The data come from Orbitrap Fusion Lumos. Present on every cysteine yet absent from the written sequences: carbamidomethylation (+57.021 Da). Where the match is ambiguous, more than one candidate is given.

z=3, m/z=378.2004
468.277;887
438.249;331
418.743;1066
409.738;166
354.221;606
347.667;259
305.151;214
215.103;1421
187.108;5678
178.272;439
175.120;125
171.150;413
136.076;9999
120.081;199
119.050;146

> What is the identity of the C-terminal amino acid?
R = arginine.

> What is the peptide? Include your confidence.
VVELRPPS[Phospho]R, 0.99

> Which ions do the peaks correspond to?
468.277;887 [y8-H3PO4++]
438.249;331 [y4-H3PO4]
418.743;1066 [y7-H3PO4++]
409.738;166 [n/a]
354.221;606 [y6-H3PO4++]
347.667;259 [n/a]
305.151;214 [n/a]
215.103;1421 [n/a]
187.108;5678 [n/a]
178.272;439 [n/a]
175.120;125 [y1]
171.150;413 [a2]
136.076;9999 [n/a]
120.081;199 [n/a]
119.050;146 [n/a]